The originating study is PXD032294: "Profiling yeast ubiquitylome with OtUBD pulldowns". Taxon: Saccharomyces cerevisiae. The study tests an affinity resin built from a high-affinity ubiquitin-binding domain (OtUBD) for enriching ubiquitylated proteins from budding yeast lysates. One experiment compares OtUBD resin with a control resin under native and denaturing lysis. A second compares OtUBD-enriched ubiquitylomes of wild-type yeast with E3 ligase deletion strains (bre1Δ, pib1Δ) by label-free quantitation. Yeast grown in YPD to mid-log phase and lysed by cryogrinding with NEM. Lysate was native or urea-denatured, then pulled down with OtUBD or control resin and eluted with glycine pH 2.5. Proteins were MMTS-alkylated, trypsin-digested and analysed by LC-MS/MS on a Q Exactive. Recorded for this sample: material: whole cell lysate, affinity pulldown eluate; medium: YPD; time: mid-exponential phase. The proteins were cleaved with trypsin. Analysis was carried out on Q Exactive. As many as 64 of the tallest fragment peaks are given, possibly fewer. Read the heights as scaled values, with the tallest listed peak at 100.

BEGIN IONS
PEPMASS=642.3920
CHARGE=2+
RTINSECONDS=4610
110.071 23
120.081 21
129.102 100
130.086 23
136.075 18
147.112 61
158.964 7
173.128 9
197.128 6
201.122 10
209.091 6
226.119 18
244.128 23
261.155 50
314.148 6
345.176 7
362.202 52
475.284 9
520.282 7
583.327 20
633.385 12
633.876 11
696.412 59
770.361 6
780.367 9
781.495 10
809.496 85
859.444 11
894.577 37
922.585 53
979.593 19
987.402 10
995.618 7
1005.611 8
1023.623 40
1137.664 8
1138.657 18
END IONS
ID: RQVAQLLLTNK
P(correct): 0.99
Competing matches: none in contention
Molecular formula: C56H102N18O16 | Monoisotopic mass: 1282.7721 Da | Bonds covered: 6 of 10 | Taxon: Saccharomyces cerevisiae | Observed mass: 1282.769 Da
Peak labels:
129.102 → y1-H2O+
130.086 → y1-NH3+
147.112 → y1+
244.128 → y2-NH3+
261.155 → y2+
345.176 → y3-NH3+
362.202 → y3+
475.284 → y4+
583.327 → b5+
633.385 → p-H2O++
633.876 → p-NH3++
696.412 → b6+
809.496 → b7+
922.585 → b8+
1005.611 → b9-H2O+
1023.623 → b9+
1137.664 → b10+